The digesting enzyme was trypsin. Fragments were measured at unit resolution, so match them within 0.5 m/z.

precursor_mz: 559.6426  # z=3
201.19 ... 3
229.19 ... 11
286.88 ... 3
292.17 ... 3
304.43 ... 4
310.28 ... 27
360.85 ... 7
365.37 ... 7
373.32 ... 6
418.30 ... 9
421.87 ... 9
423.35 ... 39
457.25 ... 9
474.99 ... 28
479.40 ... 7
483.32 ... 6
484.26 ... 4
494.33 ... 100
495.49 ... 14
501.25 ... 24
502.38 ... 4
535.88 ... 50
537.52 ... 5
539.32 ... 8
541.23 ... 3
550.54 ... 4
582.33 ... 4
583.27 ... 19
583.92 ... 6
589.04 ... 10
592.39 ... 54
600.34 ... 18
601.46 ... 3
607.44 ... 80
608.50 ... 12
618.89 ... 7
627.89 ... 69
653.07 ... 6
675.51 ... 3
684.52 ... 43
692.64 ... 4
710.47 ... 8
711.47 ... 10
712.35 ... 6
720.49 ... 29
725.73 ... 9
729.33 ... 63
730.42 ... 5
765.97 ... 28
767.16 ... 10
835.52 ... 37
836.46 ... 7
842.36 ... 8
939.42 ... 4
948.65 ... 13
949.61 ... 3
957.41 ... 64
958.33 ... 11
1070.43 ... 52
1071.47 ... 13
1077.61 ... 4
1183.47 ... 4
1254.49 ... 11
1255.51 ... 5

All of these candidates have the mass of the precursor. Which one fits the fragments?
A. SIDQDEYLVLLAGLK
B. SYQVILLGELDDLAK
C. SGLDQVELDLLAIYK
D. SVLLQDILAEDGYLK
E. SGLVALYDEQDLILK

C fits best. Matched b and y ions per candidate: 3 for A, 1 for B, 26 for C, 3 for D and 8 for E.

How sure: 0.99
Labelled peaks:
| m/z | ion |
|---|---|
| 292.17 | y2-H2O |
| 304.43 | y5²⁺ |
| 310.28 | y2 |
| 360.85 | y6²⁺ |
| 365.37 | b7²⁺ |
| 373.32 | b4 |
| 418.30 | y7²⁺ |
| 421.87 | b8²⁺ |
| 423.35 | y3 |
| 474.99 | y8²⁺ |
| 479.40 | b9²⁺ |
| 483.32 | b5-H2O |
| 494.33 | y4 |
| 495.49 | y4 M+1 |
| 501.25 | b5 |
| 502.38 | b5 M+1 |
| 535.88 | b10²⁺ |
| 539.32 | y9²⁺ |
| 582.33 | b6-H2O |
| 583.27 | b6-NH3 or b11-H2O²⁺ |
| 589.04 | y10²⁺ |
| 592.39 | b11²⁺ |
| 600.34 | b6 |
| 601.46 | b6 M+1 |
| 607.44 | y5 |
| 608.50 | y5 M+1 |
| 618.89 | b12-H2O²⁺ |
| 627.89 | b12²⁺ |
| 653.07 | y11²⁺ |
| 675.51 | b13-H2O²⁺ |
| 684.52 | b13²⁺ |
| 710.47 | y12²⁺ |
| 720.49 | y6 |
| 729.33 | b7 |
| 730.42 | b7 M+1 |
| 765.97 | b14²⁺ |
| 835.52 | y7 |
| 836.46 | y7 M+1 |
| 842.36 | b8 |
| 939.42 | b9-H2O |
| 948.65 | y8 |
| 949.61 | y8 M+1 |
| 957.41 | b9 |
| 958.33 | b9 M+1 |
| 1070.43 | b10 |
| 1071.47 | b10 M+1 |
| 1077.61 | y9 |